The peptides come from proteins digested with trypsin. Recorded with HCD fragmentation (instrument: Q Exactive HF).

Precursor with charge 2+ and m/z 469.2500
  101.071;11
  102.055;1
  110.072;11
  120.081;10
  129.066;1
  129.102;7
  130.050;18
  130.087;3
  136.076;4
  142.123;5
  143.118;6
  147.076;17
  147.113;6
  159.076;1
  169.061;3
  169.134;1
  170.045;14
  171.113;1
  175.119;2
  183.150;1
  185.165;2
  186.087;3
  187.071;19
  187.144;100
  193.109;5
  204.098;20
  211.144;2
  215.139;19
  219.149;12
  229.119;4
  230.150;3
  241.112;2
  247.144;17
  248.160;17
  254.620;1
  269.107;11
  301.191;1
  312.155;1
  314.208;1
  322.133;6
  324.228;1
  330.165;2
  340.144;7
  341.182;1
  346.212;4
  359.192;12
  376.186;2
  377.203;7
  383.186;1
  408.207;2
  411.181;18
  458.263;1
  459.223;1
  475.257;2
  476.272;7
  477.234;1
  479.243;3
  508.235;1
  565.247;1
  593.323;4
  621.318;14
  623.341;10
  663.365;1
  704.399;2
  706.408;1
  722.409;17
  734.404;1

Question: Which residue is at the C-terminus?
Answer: Glutamine (Q)

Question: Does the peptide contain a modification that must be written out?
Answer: The answer is no.

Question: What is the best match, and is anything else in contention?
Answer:
- HMAAPLIGQ (prob. 0.99)

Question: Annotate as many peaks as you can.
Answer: 101.071 = imm Q; 110.072 = imm H; 129.066 = y1-H2O; 130.050 = y1-NH3; 147.076 = y1; 186.087 = y2-H2O; 187.071 = y2-NH3; 204.098 = y2; 241.112 = a2; 254.620 = b5 2+; 269.107 = b2; 322.133 = b3-H2O; 324.228 = internal PLI; 340.144 = b3; 383.186 = a4; 411.181 = b4; 508.235 = b5; 593.323 = a6; 621.318 = b6; 706.408 = a7; 734.404 = b7